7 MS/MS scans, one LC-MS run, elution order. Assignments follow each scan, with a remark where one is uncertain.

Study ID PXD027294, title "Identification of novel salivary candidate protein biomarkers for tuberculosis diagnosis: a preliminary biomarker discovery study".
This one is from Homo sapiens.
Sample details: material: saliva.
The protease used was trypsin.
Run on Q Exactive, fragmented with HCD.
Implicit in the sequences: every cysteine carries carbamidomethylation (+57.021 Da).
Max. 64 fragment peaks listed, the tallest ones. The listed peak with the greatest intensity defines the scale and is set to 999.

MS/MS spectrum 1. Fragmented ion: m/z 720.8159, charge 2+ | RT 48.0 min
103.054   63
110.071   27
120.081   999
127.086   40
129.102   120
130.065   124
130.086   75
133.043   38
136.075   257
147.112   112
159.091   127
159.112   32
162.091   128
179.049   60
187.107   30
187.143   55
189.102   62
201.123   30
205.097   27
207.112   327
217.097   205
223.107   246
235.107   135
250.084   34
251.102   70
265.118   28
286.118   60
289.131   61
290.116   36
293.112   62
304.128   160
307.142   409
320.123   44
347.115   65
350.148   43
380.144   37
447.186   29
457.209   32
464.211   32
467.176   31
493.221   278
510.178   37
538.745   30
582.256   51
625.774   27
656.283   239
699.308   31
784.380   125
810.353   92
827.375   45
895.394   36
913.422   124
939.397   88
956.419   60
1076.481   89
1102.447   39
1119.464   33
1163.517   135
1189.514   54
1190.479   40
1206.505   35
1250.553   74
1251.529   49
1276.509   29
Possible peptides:
1. [Carbamyl]-FSSYEKYWCK (probable, 90%)
Error: -0.5 ppm
Ion assignments:
103.054   63 ?
110.071   27 ?
120.081   999 immonium F
127.086   40 ?
129.102   120 y1-H2O
130.065   124 ?
130.086   75 y1-NH3
133.043   38 immonium C(cam)
136.075   257 immonium Y
147.112   112 y1
159.091   127 immonium W
159.112   32 ?
162.091   128 ?
179.049   60 ?
187.107   30 ?
187.143   55 ?
189.102   62 ?
201.123   30 ?
205.097   27 ?
207.112   327 ?
217.097   205 ?
223.107   246 SY-CO internal
235.107   135 ?
250.084   34 ?
251.102   70 SY internal
265.118   28 YE-CO internal
286.118   60 ?
289.131   61 y2-H2O
290.116   36 y2-NH3
293.112   62 YE internal
304.128   160 ?
307.142   409 y2
320.123   44 ?
347.115   65 WC internal
350.148   43 YW internal
380.144   37 SYE internal
447.186   29 ?
457.209   32 y6²⁺
464.211   32 ?
467.176   31 SSYE internal
493.221   278 y3
510.178   37 YWC internal
538.745   30 y7²⁺
582.256   51 y8²⁺
625.774   27 y9²⁺
656.283   239 y4
699.308   31 ?
784.380   125 y5
810.353   92 ?
827.375   45 ?
895.394   36 ?
913.422   124 y6
939.397   88 ?
956.419   60 ?
1076.481   89 y7
1102.447   39 ?
1119.464   33 ?
1163.517   135 y8
1189.514   54 ?
1190.479   40 ?
1206.505   35 ?
1250.553   74 y9
1251.529   49 ?
1276.509   29 b9-H2O

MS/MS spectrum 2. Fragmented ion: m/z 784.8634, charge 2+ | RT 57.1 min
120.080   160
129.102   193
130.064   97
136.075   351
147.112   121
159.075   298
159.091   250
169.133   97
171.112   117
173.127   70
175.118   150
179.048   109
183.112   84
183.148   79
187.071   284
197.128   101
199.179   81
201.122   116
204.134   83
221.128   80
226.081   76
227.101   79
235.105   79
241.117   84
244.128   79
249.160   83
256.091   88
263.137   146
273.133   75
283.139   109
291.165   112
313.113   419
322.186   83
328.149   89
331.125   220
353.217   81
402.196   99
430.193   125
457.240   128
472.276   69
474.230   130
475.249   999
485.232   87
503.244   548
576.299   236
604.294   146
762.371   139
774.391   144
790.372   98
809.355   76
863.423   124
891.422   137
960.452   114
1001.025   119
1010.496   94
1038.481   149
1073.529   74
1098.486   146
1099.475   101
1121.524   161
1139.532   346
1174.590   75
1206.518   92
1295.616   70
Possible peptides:
1. DASGVTFTWTPS[Formyl]SGK (uncertain, 40%)
2. DASGVTFT[Formyl]WTPSSGK (outside chance, 20%)
3. DASGVTFTWT[Formyl]PSSGK (outside chance, 10%)
4. DASGVT[Formyl]FTWTPSSGK (outside chance, 10%)
5. anything else (outside chance, 20%)
These differ only in where the modification sits.
Ion assignments (first sequence):
120.080   160 immonium F
129.102   193 y1-H2O
130.064   97 ?
136.075   351 ?
147.112   121 y1
159.075   298 a2
159.091   250 immonium W
169.133   97 ?
171.112   117 ?
173.127   70 VT-CO internal
175.118   150 ?
179.048   109 ?
183.112   84 VT-H2O internal
183.148   79 ?
187.071   284 b2
197.128   101 ?
199.179   81 ?
201.122   116 VT internal
204.134   83 y2
221.128   80 ?
226.081   76 ?
227.101   79 ?
235.105   79 ?
241.117   84 ?
244.128   79 SGV internal
249.160   83 ?
256.091   88 b3-H2O
263.137   146 ?
273.133   75 ?
283.139   109 ?
291.165   112 y3
313.113   419 b4-H2O
322.186   83 ?
328.149   89 ?
331.125   220 b4
353.217   81 ?
402.196   99 a5
430.193   125 b5
457.240   128 ?
472.276   69 ?
474.230   130 ?
475.249   999 ?
485.232   87 y5-H2O
503.244   548 y5
576.299   236 ?
604.294   146 y6
762.371   139 ?
774.391   144 ?
790.372   98 y7
809.355   76 ?
863.423   124 ?
891.422   137 y8
960.452   114 ?
1001.025   119 ?
1010.496   94 ?
1038.481   149 y9
1073.529   74 ?
1098.486   146 ?
1099.475   101 ?
1121.524   161 y10-H2O
1139.532   346 y10
1174.590   75 ?
1206.518   92 ?
1295.616   70 y12

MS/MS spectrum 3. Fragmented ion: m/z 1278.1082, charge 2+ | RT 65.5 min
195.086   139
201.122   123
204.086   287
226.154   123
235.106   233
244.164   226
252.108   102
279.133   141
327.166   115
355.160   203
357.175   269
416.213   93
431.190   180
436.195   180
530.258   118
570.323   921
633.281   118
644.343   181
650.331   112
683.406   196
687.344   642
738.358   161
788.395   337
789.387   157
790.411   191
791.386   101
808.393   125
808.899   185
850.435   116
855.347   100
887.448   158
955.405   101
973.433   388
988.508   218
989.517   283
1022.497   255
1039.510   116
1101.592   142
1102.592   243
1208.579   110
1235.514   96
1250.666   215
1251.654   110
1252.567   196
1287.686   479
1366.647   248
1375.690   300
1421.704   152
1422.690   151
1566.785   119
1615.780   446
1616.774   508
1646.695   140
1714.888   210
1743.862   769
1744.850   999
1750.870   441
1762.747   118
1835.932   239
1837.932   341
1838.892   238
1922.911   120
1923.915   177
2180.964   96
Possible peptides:
1. SGSSSNIGNNYVSWYQQLPGTAPK (probable, 85%)
2. anything else (outside chance, 15%)
Error: -2.7 ppm
Ion assignments:
195.086   139 ?
201.122   123 ?
204.086   287 ?
226.154   123 y2-H2O
235.106   233 ?
244.164   226 y2
252.108   102 ?
279.133   141 ?
327.166   115 ?
355.160   203 ?
357.175   269 ?
416.213   93 ?
431.190   180 ?
436.195   180 ?
530.258   118 ?
570.323   921 y6
633.281   118 b7
644.343   181 ?
650.331   112 ?
683.406   196 y7
687.344   642 ?
738.358   161 ?
788.395   337 ?
789.387   157 ?
790.411   191 ?
791.386   101 ?
808.393   125 ?
808.899   185 ?
850.435   116 ?
855.347   100 ?
887.448   158 ?
955.405   101 ?
973.433   388 ?
988.508   218 ?
989.517   283 ?
1022.497   255 ?
1039.510   116 ?
1101.592   142 ?
1102.592   243 y10
1208.579   110 ?
1235.514   96 ?
1250.666   215 ?
1251.654   110 ?
1252.567   196 ?
1287.686   479 ?
1366.647   248 ?
1375.690   300 y12
1421.704   152 ?
1422.690   151 ?
1566.785   119 ?
1615.780   446 ?
1616.774   508 ?
1646.695   140 ?
1714.888   210 ?
1743.862   769 ?
1744.850   999 ?
1750.870   441 ?
1762.747   118 ?
1835.932   239 ?
1837.932   341 ?
1838.892   238 ?
1922.911   120 y17
1923.915   177 y17 13C
2180.964   96 ?

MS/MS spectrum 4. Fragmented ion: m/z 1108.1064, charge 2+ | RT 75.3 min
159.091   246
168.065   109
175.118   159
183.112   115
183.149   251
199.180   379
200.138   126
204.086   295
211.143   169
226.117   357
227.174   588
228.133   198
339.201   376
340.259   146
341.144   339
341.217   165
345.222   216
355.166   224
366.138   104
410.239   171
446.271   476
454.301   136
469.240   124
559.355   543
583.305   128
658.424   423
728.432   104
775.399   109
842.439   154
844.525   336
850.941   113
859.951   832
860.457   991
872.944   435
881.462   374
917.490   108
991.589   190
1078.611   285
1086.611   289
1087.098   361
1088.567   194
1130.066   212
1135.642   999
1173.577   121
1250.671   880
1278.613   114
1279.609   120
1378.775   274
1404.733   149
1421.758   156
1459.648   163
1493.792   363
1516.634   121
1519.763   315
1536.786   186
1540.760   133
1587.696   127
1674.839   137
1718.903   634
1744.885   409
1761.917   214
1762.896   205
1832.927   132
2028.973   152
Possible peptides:
1. ILLNPQDK[Carbamyl]DGSFSVVITGLR (probable, 90%)
Error: -1.2 ppm
Ion assignments:
159.091   246 ?
168.065   109 ?
175.118   159 y1
183.112   115 ?
183.149   251 ?
199.180   379 a2
200.138   126 LN-CO internal
204.086   295 ?
211.143   169 ?
226.117   357 PQ internal
227.174   588 b2
228.133   198 LN internal
339.201   376 ?
340.259   146 b3
341.144   339 PQD internal
341.217   165 LLN internal
345.222   216 y3
355.166   224 ?
366.138   104 ?
410.239   171 ?
446.271   476 y4
454.301   136 b4
469.240   124 ?
559.355   543 y5
583.305   128 ?
658.424   423 y6
728.432   104 ?
775.399   109 ?
842.439   154 ?
844.525   336 y8
850.941   113 ?
859.951   832 ?
860.457   991 ?
872.944   435 y16-NH3²⁺
881.462   374 y16²⁺
917.490   108 ?
991.589   190 y9
1078.611   285 y10
1086.611   289 ?
1087.098   361 ?
1088.567   194 ?
1130.066   212 ?
1135.642   999 y11
1173.577   121 ?
1250.671   880 y12
1278.613   114 ?
1279.609   120 ?
1378.775   274 ?
1404.733   149 y13-NH3
1421.758   156 y13
1459.648   163 ?
1493.792   363 ?
1516.634   121 ?
1519.763   315 y14-NH3
1536.786   186 y14
1540.760   133 b14-NH3
1587.696   127 ?
1674.839   137 ?
1718.903   634 ?
1744.885   409 y16-NH3
1761.917   214 y16
1762.896   205 ?
1832.927   132 ?
2028.973   152 ?

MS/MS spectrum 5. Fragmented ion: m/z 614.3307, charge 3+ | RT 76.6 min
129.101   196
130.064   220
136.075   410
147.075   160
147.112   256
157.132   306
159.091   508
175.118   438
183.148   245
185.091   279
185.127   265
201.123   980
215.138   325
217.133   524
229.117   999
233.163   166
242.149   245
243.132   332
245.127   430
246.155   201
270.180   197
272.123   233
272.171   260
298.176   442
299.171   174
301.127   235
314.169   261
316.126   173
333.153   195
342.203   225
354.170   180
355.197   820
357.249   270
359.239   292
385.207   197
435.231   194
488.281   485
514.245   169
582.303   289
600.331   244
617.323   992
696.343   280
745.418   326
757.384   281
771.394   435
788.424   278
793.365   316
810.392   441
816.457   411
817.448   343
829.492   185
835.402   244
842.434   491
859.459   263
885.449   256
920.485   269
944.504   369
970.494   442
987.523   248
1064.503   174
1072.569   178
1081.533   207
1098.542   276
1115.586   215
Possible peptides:
1. VELEAALQQAK[Carbamyl]EELAR (favoured, 75%)
2. [Carbamyl]-VELEAALQQAKEELAR (outside chance, 10%)
These differ only in where the modification sits.
Ion assignments (first sequence):
129.101   196 ?
130.064   220 ?
136.075   410 ?
147.075   160 ?
147.112   256 ?
157.132   306 ?
159.091   508 ?
175.118   438 y1
183.148   245 ?
185.091   279 ?
185.127   265 ?
201.123   980 a2
215.138   325 ?
217.133   524 ?
229.117   999 b2
233.163   166 ?
242.149   245 ?
243.132   332 ?
245.127   430 ?
246.155   201 y2
270.180   197 ?
272.123   233 EAA internal
272.171   260 ?
298.176   442 ?
299.171   174 ?
301.127   235 ?
314.169   261 LEA internal
316.126   173 ?
333.153   195 ?
342.203   225 b3
354.170   180 ?
355.197   820 ?
357.249   270 ?
359.239   292 y3
385.207   197 LEAA internal
435.231   194 ?
488.281   485 y4
514.245   169 ?
582.303   289 ?
600.331   244 ?
617.323   992 y5
696.343   280 ?
745.418   326 ?
757.384   281 ?
771.394   435 y6-NH3
788.424   278 y6
793.365   316 ?
810.392   441 ?
816.457   411 ?
817.448   343 ?
829.492   185 ?
835.402   244 ?
842.434   491 y7-NH3
859.459   263 y7
885.449   256 ?
920.485   269 ?
944.504   369 ?
970.494   442 y8-NH3
987.523   248 y8
1064.503   174 ?
1072.569   178 ?
1081.533   207 ?
1098.542   276 y9-NH3
1115.586   215 y9

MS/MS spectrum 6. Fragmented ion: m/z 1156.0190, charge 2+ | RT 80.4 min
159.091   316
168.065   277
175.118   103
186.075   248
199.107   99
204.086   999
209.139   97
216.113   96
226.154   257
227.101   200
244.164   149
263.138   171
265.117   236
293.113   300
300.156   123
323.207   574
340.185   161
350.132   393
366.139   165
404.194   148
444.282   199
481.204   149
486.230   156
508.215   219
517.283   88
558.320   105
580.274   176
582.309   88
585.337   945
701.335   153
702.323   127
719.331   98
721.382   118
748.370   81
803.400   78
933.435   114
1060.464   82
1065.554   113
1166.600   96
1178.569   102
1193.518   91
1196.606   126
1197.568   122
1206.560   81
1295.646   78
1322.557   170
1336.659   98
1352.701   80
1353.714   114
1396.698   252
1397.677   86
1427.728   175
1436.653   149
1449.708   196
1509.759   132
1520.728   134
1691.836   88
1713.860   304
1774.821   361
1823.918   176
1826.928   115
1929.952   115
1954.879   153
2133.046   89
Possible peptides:
1. YEGWPELLEMEGCMPPKPF at M+1 (probable, 90%)
Ion assignments:
159.091   316 immonium W
168.065   277 ?
175.118   103 ?
186.075   248 ?
199.107   99 ?
204.086   999 ?
209.139   97 ?
216.113   96 ?
226.154   257 ?
227.101   200 ?
244.164   149 ?
263.138   171 y2
265.117   236 a2
293.113   300 b2
300.156   123 ?
323.207   574 PPK internal
340.185   161 PEL internal
350.132   393 b3
366.139   165 ?
404.194   148 ?
444.282   199 ?
481.204   149 ?
486.230   156 ?
508.215   219 ?
517.283   88 ?
558.320   105 ?
580.274   176 ?
582.309   88 PELLE internal
585.337   945 y5
701.335   153 ?
702.323   127 ?
719.331   98 ?
721.382   118 ?
748.370   81 ?
803.400   78 ?
933.435   114 y8
1060.464   82 ?
1065.554   113 ?
1166.600   96 ?
1178.569   102 ?
1193.518   91 y10
1196.606   126 ?
1197.568   122 ?
1206.560   81 ?
1295.646   78 ?
1322.557   170 y11
1336.659   98 ?
1352.701   80 ?
1353.714   114 ?
1396.698   252 ?
1397.677   86 ?
1427.728   175 ?
1436.653   149 ?
1449.708   196 ?
1509.759   132 ?
1520.728   134 ?
1691.836   88 ?
1713.860   304 ?
1774.821   361 y15
1823.918   176 ?
1826.928   115 ?
1929.952   115 ?
1954.879   153 ?
2133.046   89 ?

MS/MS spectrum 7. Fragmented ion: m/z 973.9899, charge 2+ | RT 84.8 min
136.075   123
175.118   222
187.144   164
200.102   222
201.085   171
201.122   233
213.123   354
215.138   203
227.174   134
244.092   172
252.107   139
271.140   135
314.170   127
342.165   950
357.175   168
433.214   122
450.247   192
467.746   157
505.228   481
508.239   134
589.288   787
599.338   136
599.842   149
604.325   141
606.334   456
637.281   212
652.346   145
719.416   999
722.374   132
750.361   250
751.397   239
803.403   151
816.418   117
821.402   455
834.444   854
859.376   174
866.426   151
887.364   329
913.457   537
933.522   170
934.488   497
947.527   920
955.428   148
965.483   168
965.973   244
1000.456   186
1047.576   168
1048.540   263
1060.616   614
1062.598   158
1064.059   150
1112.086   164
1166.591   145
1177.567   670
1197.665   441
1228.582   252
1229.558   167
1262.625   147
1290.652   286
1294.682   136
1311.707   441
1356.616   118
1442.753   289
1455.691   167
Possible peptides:
1. [Formyl]-IAEYMNHLIDIGVAGFR (probable, 85%)
2. anything else (outside chance, 15%)
Error: -3.5 ppm
Ion assignments:
136.075   123 immonium Y
175.118   222 y1
187.144   164 ?
200.102   222 ?
201.085   171 AE internal
201.122   233 ?
213.123   354 b2
215.138   203 ?
227.174   134 LI internal
244.092   172 ?
252.107   139 NH internal
271.140   135 ?
314.170   127 a3
342.165   950 b3
357.175   168 ?
433.214   122 y4-NH3
450.247   192 y4
467.746   157 ?
505.228   481 b4
508.239   134 ?
589.288   787 ?
599.338   136 y11²⁺
599.842   149 y11²⁺ 13C
604.325   141 ?
606.334   456 y6
637.281   212 ?
652.346   145 ?
719.416   999 y7
722.374   132 ?
750.361   250 ?
751.397   239 ?
803.403   151 y14²⁺
816.418   117 ?
821.402   455 ?
834.444   854 y8
859.376   174 a7
866.426   151 ?
887.364   329 b7
913.457   537 ?
933.522   170 ?
934.488   497 ?
947.527   920 y9
955.428   148 ?
965.483   168 precursor-NH3²⁺
965.973   244 ?
1000.456   186 b8
1047.576   168 ?
1048.540   263 ?
1060.616   614 y10
1062.598   158 ?
1064.059   150 ?
1112.086   164 ?
1166.591   145 ?
1177.567   670 ?
1197.665   441 y11
1228.582   252 b10
1229.558   167 ?
1262.625   147 ?
1290.652   286 ?
1294.682   136 y12-NH3
1311.707   441 y12
1356.616   118 ?
1442.753   289 y13
1455.691   167 ?